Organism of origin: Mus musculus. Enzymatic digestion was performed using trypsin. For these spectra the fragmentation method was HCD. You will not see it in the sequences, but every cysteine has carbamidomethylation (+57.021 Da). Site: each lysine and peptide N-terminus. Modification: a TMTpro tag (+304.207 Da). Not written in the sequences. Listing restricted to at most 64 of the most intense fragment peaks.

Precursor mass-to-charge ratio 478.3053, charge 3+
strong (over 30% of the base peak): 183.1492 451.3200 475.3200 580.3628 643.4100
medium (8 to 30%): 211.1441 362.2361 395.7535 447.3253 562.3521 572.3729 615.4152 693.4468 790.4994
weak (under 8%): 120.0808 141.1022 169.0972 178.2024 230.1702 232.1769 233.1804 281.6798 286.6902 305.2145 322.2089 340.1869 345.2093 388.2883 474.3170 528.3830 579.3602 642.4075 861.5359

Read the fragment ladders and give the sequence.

The precursor, m/z 478.3053 with charge state 3+, has neutral mass 1431.894 Da.

Beginning at water plus a proton (19.018), read the y ions from the C-terminus:
y1 451.3200: +432.3022 = K(+304.21)
y2 580.3628: +129.0428 = E
y3 693.4468: +113.0840 = L/I
y4 790.4994: +97.0526 = P
y5 861.5359: +71.0365 = A
MH+ exceeds the last y ion by 571.37, corresponding to an unread stretch

The b series goes from the N-terminus, and its starting value is a proton (1.007):
b1 362.2361: +361.2288 = G with the terminal +304.21
b2 475.3200: +113.0839 = L/I
b3 572.3729: +97.0529 = P
b4 643.4100: +71.0371 = A

GLPAPIEK, calculated mass 1431.895 Da, is the peptide that was matched. The steps do not tell L from I, so the letters chosen there are not shown by the ladders.

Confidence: 99%
Ion assignments: y1 451.3200; y2 580.3628; y3 693.4468; y4 790.4994; y4^2 395.7535; y5 861.5359; b1 362.2361; b2 475.3200; b3 572.3729; b4 643.4100; y2-H2O 562.3521; y2-H2O^2 281.6798; a2 447.3253; a4 615.4152; internal PA-CO 141.1022; internal PA 169.0972; internal LP-CO 183.1492; internal LP 211.1441; internal PIE 340.1869; tag ion 305.2145